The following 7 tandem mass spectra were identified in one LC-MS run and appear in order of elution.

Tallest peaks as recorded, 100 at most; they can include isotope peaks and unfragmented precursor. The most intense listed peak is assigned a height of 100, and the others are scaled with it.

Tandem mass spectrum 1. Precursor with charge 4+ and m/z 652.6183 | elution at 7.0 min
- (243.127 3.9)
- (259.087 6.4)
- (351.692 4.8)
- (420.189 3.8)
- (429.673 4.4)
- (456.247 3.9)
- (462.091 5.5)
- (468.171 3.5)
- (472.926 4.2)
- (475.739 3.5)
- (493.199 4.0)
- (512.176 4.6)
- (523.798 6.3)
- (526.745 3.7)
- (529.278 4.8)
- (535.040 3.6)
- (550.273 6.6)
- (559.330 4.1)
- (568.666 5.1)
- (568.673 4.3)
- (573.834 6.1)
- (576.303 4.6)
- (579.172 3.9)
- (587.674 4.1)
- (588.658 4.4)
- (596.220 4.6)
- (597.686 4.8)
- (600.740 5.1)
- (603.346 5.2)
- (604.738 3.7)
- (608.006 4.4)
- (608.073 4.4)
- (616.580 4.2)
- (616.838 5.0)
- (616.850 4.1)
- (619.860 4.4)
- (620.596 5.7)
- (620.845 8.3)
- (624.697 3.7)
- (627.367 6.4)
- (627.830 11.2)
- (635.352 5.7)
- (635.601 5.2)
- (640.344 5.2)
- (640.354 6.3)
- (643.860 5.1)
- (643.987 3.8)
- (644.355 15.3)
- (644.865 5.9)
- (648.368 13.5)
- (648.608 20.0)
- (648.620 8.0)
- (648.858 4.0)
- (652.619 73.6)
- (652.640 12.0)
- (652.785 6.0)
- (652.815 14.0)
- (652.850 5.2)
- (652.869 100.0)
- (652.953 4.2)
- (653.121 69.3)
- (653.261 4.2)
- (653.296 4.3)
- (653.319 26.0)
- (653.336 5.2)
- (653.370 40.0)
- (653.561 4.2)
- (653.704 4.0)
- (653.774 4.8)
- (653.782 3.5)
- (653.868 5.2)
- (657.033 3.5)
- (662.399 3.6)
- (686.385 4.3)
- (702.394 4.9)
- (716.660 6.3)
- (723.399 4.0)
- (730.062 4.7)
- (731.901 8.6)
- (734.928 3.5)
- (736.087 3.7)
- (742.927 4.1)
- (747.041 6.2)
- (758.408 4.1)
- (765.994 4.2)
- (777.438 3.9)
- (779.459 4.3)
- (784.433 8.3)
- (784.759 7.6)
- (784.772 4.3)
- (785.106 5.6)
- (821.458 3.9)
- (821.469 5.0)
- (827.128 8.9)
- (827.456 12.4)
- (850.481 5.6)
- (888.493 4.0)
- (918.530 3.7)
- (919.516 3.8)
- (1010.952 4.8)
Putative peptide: KKFAQSTNLKSHILTHAKAKNNQ 85%; other 15%
Formula: C114H191N37O33; Monoisotopic mass: 2606.4405 Da; Mass error: +1.4 ppm; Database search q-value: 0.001; Observed mass: 2606.444 Da
Fragment annotation:
| m/z | ion |
|---|---|
| 652.619 | precursor(4+) |
| 648.368 | precursor-NH3(4+) |
| 827.456 | y22(3+) M+1 |
| 827.128 | y22(3+) |
| 784.433 | y21(3+) |
| 620.845 | y22(4+) M+1 |
| 648.620 | precursor-NH3(4+) M+1 |
| 573.834 | b10(2+) |
| 620.596 | y22(4+) |
| 785.106 | y21(3+) M+2 |
| 702.394 | y6 |
| 351.692 | y6(2+) |
| 784.772 | y21(3+) M+1 |

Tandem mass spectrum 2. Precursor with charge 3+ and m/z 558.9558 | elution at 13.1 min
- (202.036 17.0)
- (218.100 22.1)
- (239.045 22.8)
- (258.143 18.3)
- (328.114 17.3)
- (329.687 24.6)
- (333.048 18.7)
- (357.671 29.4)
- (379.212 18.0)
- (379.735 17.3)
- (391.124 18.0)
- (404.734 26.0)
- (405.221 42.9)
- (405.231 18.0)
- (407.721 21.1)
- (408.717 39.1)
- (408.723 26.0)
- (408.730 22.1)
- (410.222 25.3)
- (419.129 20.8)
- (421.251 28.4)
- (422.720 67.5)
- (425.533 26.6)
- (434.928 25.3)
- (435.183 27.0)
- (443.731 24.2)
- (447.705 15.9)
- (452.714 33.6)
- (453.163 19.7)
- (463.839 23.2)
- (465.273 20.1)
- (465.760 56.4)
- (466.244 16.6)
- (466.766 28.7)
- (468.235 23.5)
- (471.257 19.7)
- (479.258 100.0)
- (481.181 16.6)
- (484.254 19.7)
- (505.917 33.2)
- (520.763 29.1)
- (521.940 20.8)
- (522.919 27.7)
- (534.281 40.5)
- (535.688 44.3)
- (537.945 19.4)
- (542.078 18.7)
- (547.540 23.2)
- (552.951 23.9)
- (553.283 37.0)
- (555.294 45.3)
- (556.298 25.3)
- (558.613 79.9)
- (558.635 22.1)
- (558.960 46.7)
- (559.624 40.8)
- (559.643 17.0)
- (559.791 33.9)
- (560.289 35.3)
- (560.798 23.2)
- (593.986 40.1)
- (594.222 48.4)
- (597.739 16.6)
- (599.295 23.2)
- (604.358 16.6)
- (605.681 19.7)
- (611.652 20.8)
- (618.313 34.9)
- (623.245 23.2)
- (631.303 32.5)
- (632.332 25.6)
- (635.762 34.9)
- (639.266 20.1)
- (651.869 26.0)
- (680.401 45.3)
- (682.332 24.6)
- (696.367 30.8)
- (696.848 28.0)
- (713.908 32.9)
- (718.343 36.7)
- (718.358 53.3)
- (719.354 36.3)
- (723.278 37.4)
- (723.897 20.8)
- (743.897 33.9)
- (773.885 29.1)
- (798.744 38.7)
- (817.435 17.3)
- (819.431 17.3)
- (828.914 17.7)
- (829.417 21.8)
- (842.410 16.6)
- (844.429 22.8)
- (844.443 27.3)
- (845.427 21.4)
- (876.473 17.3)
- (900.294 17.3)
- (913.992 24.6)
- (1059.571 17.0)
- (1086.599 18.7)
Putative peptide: KTSHYNILYAAEKH 90%
Formula: C76H115N21O22; Monoisotopic mass: 1673.8526 Da; Mass error: -4.2 ppm; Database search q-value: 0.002; Observed mass: 1673.846 Da
Fragment annotation:
| m/z | ion |
|---|---|
| 479.258 | b8(2+) |
| 422.720 | b7(2+) |
| 718.358 | y6 |
| 558.960 | precursor(3+) |
| 555.294 | y5 |
| 553.283 | precursor-NH3(3+) |
| 357.671 | b6-NH3(2+) |
| 773.885 | y13(2+) |
| 556.298 | y5 M+1 |
| 552.951 | precursor-H2O(3+) |
| 599.295 | b5-H2O |
| 844.429 | b7 |
| 845.427 | b7 M+1 |
| 484.254 | y4 |
| 466.244 | y4-H2O |

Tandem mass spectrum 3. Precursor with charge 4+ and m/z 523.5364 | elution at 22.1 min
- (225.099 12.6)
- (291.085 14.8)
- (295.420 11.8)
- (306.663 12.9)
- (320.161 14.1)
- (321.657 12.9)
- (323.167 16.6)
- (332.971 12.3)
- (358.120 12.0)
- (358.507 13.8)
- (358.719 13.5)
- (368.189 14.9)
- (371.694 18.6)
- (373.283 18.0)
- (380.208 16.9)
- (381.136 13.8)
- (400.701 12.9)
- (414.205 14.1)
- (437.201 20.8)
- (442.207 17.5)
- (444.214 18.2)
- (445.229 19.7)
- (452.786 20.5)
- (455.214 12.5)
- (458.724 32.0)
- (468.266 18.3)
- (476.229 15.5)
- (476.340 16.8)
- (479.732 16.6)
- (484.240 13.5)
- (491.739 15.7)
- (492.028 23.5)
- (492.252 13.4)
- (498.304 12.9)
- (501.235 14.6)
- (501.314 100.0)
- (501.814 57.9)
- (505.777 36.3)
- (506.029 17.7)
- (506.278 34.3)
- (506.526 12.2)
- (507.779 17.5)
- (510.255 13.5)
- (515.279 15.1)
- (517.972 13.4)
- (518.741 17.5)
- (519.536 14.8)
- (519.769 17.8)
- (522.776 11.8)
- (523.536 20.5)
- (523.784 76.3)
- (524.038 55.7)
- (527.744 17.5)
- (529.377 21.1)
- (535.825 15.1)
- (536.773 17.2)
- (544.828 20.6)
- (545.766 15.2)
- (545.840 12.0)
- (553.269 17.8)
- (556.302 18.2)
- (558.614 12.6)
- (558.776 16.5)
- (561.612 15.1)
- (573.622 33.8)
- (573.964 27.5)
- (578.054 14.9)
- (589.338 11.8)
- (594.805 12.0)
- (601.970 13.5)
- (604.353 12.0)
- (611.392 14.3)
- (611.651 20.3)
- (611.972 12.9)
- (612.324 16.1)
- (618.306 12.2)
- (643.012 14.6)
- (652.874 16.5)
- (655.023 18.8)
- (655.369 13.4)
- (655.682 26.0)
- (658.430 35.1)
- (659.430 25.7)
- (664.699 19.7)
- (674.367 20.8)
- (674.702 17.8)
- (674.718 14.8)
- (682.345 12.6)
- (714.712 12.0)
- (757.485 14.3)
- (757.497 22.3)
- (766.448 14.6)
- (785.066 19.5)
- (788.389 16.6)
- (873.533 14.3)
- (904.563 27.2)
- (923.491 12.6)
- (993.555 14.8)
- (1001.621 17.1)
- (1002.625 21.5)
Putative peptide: AGSSRKEAESSPFVERLLK 99%
Formula: C90H151N27O30; Monoisotopic mass: 2090.1120 Da; Mass error: +2.1 ppm; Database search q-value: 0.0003; Observed mass: 2090.116 Da
Fragment annotation:
| m/z | ion |
|---|---|
| 501.314 | y8(2+) |
| 501.814 | y8(2+) M+1 |
| 505.777 | y18(4+) |
| 658.430 | y5 |
| 506.278 | y18(4+) M+2 |
| 573.622 | b16(3+) |
| 458.724 | b9(2+) |
| 904.563 | y7 |
| 659.430 | y5 M+1 |
| 757.497 | y6 |
| 1002.625 | y8 M+1 |
| 529.377 | y4 |
| 544.828 | y9(2+) |
| 452.786 | y7(2+) |
| 523.536 | precursor(4+) |
| 655.023 | y17(3+) |
| 373.283 | y3 |
| 506.029 | y18(4+) M+1 |
| 442.207 | b5-NH3 |
| 1001.621 | y8 |
| 652.874 | y11(2+) |
| 545.766 | b11(2+) |
| 535.825 | y9-H2O(2+) |
| 498.304 | internal VERL |
| 506.526 | y18(4+) M+3 |

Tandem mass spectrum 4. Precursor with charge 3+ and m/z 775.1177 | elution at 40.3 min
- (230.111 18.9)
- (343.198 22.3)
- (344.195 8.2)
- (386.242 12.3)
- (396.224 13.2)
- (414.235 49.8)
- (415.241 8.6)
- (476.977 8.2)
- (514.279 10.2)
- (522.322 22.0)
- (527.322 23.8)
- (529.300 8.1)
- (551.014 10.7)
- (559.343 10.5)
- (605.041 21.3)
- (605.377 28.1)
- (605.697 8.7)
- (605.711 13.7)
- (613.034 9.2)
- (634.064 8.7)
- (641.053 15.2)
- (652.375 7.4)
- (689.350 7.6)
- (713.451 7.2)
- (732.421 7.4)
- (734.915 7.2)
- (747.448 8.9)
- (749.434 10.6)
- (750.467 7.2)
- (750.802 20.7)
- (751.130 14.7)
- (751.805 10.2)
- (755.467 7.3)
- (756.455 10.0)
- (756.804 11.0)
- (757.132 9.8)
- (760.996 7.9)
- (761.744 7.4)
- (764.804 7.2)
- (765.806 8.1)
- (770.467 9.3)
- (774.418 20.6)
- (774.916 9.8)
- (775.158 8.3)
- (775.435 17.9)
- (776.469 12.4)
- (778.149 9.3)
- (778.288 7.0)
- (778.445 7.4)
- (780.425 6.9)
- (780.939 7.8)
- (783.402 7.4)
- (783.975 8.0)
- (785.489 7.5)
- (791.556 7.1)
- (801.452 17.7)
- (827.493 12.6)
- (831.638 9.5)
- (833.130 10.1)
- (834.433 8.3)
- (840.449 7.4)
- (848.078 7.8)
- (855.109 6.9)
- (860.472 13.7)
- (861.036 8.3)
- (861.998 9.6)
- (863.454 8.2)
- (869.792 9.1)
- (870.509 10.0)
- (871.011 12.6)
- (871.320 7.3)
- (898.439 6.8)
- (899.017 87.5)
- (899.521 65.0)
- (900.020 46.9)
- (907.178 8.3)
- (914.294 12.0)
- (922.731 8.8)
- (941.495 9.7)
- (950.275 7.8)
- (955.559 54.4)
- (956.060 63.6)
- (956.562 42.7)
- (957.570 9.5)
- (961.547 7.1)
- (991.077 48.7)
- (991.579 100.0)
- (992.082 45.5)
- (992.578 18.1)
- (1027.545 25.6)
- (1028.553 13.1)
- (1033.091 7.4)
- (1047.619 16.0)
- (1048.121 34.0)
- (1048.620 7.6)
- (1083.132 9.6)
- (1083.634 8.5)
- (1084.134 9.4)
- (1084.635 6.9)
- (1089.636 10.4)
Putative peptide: SAALALGSSLALKLPETRGQVLQ 90%
Formula: C102H179N29O32; Monoisotopic mass: 2322.3271 Da; Mass error: +1.8 ppm; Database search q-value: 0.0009; Observed mass: 2322.331 Da
Fragment annotation:
| m/z | ion |
|---|---|
| 991.579 | y19(2+) M+1 |
| 899.017 | y17(2+) |
| 899.521 | y17(2+) M+1 |
| 956.060 | y18(2+) M+1 |
| 955.559 | y18(2+) |
| 414.235 | b5 |
| 991.077 | y19(2+) |
| 900.020 | y17(2+) M+2 |
| 992.082 | y19(2+) M+2 |
| 956.562 | y18(2+) M+2 |
| 1048.121 | y20(2+) M+1 |
| 1027.545 | y9 |
| 527.322 | b6 |
| 343.198 | b4 |
| 230.111 | b3 |
| 992.578 | y19(2+) M+3 |
| 801.452 | y7 |
| 1047.619 | y20(2+) |
| 396.224 | b5-H2O |
| 1028.553 | y9 M+1 |
| 871.011 | y16(2+) M+1 |
| 386.242 | a5 |
| 514.279 | y9(2+) |
| 870.509 | y16(2+) |
| 861.998 | y16-NH3(2+) |
| 1083.132 | y21(2+) |
| 1084.134 | y21(2+) M+2 |
| 415.241 | b5 M+1 |
| 1083.634 | y21(2+) M+1 |
| 1048.620 | y20(2+) M+2 |
| 1084.635 | y21(2+) M+3 |

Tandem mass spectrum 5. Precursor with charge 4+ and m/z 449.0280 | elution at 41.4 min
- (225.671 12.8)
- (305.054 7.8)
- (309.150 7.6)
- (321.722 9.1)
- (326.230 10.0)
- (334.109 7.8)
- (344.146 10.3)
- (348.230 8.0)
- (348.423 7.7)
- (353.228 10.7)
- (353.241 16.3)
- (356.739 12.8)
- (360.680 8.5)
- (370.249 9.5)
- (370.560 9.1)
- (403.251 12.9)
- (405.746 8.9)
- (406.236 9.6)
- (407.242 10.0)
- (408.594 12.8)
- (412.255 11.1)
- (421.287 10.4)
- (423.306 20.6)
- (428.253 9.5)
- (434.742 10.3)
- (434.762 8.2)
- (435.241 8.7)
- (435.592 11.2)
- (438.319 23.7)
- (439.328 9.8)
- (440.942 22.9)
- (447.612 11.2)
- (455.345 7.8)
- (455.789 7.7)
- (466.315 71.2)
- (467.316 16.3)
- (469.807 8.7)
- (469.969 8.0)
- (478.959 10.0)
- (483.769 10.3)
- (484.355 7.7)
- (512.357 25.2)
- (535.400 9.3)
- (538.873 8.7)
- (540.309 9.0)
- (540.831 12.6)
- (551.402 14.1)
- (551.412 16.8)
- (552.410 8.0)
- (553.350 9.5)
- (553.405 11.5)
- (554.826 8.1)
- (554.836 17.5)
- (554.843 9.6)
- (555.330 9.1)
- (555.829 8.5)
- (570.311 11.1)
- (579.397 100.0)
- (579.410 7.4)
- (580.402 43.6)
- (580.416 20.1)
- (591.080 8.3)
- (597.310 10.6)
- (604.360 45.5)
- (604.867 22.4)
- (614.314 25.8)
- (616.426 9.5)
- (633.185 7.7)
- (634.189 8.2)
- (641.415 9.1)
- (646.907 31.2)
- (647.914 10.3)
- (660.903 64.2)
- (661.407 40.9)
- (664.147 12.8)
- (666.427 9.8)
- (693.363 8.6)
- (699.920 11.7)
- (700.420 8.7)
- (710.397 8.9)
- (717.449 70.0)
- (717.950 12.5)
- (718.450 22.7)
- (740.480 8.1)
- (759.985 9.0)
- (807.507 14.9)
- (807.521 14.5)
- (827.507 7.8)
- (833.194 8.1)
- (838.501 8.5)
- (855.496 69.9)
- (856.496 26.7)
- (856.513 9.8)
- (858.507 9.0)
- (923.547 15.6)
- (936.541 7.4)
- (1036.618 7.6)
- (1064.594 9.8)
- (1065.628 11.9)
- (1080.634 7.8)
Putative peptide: KIKAAVEDPRVLLLDL 99%
Formula: C82H145N21O23; Monoisotopic mass: 1792.0822 Da; Mass error: +0.4 ppm; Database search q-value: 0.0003; Observed mass: 1792.083 Da
Fragment annotation:
| m/z | ion |
|---|---|
| 579.397 | internal PRVLL |
| 466.315 | internal PRVL |
| 717.449 | b13(2+) |
| 855.496 | b8 |
| 660.903 | b12(2+) |
| 604.360 | b11(2+) |
| 580.402 | internal PRVLL M+1 |
| 661.407 | b12(2+) M+1 |
| 856.496 | b8 M+1 |
| 512.357 | b5 |
| 440.942 | b12(3+) |
| 604.867 | b11(2+) M+1 |
| 423.306 | b4-H2O |
| 467.316 | internal PRVL M+1 |
| 403.251 | b11(3+) |
| 717.950 | b13(2+) M+1 |
| 421.287 | y7(2+) |
| 344.146 | internal VED |
| 439.328 | internal VLLL |
| 370.249 | internal KAAV |
| 428.253 | b8(2+) |
| 555.330 | b10(2+) M+1 |
| 469.807 | y8(2+) |
| 555.829 | b10(2+) M+2 |
| 554.826 | b10(2+) |
| 740.480 | b7 |
| 827.507 | a8 |
| 1036.618 | y9-NH3 |

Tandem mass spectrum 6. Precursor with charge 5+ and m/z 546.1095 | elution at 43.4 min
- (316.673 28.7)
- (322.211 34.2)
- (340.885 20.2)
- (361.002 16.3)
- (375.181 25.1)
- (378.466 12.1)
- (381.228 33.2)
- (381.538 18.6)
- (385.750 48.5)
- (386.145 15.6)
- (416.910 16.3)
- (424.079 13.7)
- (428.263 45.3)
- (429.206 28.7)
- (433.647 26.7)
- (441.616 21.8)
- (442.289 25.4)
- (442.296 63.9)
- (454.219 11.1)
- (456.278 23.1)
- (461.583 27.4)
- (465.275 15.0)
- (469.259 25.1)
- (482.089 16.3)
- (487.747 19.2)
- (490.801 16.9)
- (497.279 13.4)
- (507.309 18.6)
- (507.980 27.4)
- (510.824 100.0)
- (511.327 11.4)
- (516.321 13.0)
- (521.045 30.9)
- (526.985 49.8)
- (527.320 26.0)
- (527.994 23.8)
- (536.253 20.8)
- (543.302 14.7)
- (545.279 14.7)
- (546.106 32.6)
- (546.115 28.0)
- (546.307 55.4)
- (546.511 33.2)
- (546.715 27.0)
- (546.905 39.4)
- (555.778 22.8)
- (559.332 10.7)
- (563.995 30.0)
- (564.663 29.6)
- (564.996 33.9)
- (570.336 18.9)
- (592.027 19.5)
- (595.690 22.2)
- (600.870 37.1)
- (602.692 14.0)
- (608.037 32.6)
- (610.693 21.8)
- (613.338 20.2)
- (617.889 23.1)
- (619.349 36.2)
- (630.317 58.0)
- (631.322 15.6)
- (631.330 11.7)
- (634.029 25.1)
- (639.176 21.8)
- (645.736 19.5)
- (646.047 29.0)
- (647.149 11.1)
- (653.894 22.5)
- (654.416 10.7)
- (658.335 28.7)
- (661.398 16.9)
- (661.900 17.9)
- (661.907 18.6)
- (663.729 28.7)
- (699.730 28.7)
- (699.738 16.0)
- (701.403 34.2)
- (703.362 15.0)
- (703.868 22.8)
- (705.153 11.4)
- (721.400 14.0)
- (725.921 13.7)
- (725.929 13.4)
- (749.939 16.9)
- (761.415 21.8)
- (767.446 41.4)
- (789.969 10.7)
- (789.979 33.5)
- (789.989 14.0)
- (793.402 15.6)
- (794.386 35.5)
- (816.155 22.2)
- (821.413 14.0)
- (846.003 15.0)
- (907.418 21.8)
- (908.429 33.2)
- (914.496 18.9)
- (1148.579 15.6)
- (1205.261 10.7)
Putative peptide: GRTLSDYNIQKESTLHLVLRLRGG 90%
Formula: C118H200N38O36; Monoisotopic mass: 2725.4987 Da; Mass error: +4.5 ppm; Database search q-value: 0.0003; Observed mass: 2725.511 Da
Fragment annotation:
| m/z | ion |
|---|---|
| 510.824 | y9(2+) |
| 442.296 | y8(2+) |
| 630.317 | b6 |
| 546.307 | precursor(5+) M+1 |
| 526.985 | y14(3+) |
| 385.750 | y7(2+) |
| 428.263 | b4 |
| 789.979 | y14(2+) |
| 546.511 | precursor(5+) M+2 |
| 546.106 | precursor(5+) |
| 546.715 | precursor(5+) M+3 |
| 527.320 | y14(3+) M+1 |
| 617.889 | y11(2+) |
| 703.868 | b12(2+) M+1 |
| 907.418 | b8 |
| 340.885 | y9(3+) |
| 661.900 | y12(2+) M+1 |
| 661.398 | y12(2+) |
| 699.738 | y18(3+) |
| 631.322 | b6 M+1 |
| 1148.579 | b10 |
| 703.362 | b12(2+) |
| 497.279 | b5-H2O |
| 725.929 | y13(2+) |
| 511.327 | y9(2+) M+1 |
| 454.219 | b8(2+) |
| 654.416 | y6-NH3 |

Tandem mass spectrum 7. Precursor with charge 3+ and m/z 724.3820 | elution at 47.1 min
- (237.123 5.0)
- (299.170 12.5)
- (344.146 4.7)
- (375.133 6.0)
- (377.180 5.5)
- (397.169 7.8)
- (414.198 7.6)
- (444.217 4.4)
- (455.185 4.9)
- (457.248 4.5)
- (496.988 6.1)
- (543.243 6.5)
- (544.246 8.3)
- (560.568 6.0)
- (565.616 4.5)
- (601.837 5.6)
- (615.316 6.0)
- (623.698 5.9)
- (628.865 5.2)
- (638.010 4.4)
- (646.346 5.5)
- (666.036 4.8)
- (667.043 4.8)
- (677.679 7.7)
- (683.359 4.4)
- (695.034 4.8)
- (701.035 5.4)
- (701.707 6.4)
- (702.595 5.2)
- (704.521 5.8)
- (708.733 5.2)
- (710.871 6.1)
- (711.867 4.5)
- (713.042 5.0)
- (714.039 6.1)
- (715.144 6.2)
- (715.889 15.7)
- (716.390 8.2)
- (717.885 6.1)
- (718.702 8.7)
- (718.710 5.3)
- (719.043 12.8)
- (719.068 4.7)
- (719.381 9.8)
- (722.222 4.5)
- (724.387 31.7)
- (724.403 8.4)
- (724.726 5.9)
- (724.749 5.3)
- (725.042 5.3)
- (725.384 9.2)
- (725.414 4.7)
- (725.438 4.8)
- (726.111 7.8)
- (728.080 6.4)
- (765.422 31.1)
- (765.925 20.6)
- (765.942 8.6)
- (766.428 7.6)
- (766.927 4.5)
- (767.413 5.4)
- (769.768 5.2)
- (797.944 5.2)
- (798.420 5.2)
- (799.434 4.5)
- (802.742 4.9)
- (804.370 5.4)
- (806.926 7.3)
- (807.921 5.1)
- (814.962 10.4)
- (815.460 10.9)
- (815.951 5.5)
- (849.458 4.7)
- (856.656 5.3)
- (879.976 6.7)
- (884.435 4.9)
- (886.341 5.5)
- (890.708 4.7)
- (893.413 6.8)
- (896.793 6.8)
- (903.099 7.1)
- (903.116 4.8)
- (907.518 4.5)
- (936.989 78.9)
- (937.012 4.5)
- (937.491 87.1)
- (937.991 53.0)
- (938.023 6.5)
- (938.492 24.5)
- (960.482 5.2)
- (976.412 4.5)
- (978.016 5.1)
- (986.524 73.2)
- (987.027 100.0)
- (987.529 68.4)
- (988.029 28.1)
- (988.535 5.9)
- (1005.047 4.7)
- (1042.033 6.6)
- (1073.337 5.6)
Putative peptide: AQVDEVVDIMRVNVDKVLE 90%
Formula: C93H159N25O32S; Monoisotopic mass: 2170.1304 Da; Mass error: -2.9 ppm; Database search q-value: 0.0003; Observed mass: 2170.124 Da
Fragment annotation:
| m/z | ion |
|---|---|
| 987.027 | y17(2+) M+1 |
| 937.491 | y16(2+) M+1 |
| 936.989 | y16(2+) |
| 986.524 | y17(2+) |
| 987.529 | y17(2+) M+2 |
| 937.991 | y16(2+) M+2 |
| 724.387 | precursor(3+) |
| 765.422 | y13(2+) |
| 988.029 | y17(2+) M+3 |
| 938.492 | y16(2+) M+3 |
| 765.925 | y13(2+) M+1 |
| 715.889 | y12(2+) |
| 719.043 | precursor-NH3(3+) M+1 |
| 299.170 | b3 |
| 815.460 | y14(2+) M+1 |
| 814.962 | y14(2+) |
| 719.381 | precursor-NH3(3+) M+2 |
| 716.390 | y12(2+) M+1 |
| 397.169 | b4-NH3 |
| 766.428 | y13(2+) M+2 |
| 414.198 | b4 |
| 1042.033 | y18-NH3(2+) |
| 543.243 | b5 |
| 724.726 | precursor(3+) M+1 |
| 601.837 | y10(2+) |
| 718.710 | precursor-NH3(3+) |
| 978.016 | y17-NH3(2+) |
| 344.146 | internal VDE |
| 766.927 | y13(2+) M+3 |

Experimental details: The sample was sourced from Mus musculus. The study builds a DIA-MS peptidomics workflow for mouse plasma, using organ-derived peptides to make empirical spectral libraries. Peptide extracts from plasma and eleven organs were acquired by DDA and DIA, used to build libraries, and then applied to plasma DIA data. The sample: material: hippocampus; extract: endogenous peptide extract. A protease was not used on the sample before the peptides were measured. Instrument for these spectra: timsTOF HT.